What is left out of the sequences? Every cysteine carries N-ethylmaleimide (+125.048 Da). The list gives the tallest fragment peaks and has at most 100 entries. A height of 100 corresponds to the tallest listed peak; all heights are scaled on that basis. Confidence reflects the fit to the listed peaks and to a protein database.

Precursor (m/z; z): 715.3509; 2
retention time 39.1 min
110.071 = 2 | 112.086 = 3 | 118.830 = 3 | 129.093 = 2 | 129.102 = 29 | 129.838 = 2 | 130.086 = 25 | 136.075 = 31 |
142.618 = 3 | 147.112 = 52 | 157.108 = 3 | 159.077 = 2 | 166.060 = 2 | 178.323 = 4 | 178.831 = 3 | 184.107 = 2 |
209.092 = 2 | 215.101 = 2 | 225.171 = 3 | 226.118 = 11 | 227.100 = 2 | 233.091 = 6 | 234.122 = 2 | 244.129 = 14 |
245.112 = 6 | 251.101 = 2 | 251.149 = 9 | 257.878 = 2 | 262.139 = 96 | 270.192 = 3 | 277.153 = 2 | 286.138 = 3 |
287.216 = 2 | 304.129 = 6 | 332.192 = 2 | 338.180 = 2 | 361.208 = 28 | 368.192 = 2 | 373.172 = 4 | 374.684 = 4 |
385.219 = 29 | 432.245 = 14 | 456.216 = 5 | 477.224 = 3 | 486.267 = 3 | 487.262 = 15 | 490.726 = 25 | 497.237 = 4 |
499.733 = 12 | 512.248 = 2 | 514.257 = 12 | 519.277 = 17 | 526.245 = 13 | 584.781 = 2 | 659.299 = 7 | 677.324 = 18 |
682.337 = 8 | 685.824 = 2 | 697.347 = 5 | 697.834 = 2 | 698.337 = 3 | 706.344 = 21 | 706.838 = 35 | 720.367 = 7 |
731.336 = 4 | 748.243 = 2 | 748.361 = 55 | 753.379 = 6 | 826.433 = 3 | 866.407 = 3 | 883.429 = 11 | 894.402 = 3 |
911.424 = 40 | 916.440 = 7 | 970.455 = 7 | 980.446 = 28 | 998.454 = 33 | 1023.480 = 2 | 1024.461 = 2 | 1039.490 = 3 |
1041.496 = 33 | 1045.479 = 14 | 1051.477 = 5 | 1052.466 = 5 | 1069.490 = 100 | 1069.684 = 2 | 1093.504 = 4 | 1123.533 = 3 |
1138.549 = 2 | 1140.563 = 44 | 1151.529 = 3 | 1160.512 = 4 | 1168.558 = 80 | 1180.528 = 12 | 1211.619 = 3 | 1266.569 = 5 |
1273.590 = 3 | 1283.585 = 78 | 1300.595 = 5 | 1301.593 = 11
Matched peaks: Imm-R-NH3 = 112.09; y1-H2O = 129.10; y1-NH3 = 130.09; Imm-Y = 136.08; y1 = 147.11; int(SA) = 159.08; int(VD) = 215.10; int(YS-H2O) = 233.09; y2-H2O = 244.13; y2-NH3 = 245.11; int(YS) = 251.10; y2 = 262.14; b2 = 270.19; int(AVD) = 286.14; y3 = 361.21; b3-NH3 = 368.19; int(SAVD) = 373.17; b6++ = 374.68; b3 = 385.22; y4 = 432.25; b7++ = 456.22; a4 = 486.27; b8-H2O++ = 490.73; b4-NH3 = 497.24; b8++ = 499.73; b4 = 514.26; y5 = 519.28; b9-H2O++ = 526.25; b10++ = 584.78; b5 = 677.32; y6 = 682.34; parent-H2O++ = 706.34; parent-NH3++ = 706.84; a6 = 720.37; b6-NH3 = 731.34; b6 = 748.36; y7 = 753.38; a7 = 883.43; b7-NH3 = 894.40; b7 = 911.42; y8 = 916.44; a8 = 970.46; b8-H2O = 980.45; b8 = 998.45; a9 = 1041.50; y9 = 1045.48; b9-H2O = 1051.48; b9-NH3 = 1052.47; b9 = 1069.49; a10 = 1140.56; b10-NH3 = 1151.53; y10 = 1160.51; b10 = 1168.56; b11-NH3 = 1266.57; y11 = 1273.59; b11 = 1283.59
Proposed peptide: RLDEYAYSAVDK 0.99
PTMs: none; Formula: C63H96N16O22; Explained intensity: 87%; Backbone bonds with an ion: 11 of 11; Stretches of unproven order: none

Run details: The study's record names Yarrowia lipolytica and Rhodotorula toruloides. The sample: strain: IFO0880; material: cells; method: label-free data-dependent acquisition, Orbitrap Fusion Lumos. Proteins were digested with trypsin. The peptide ions were fragmented by HCD.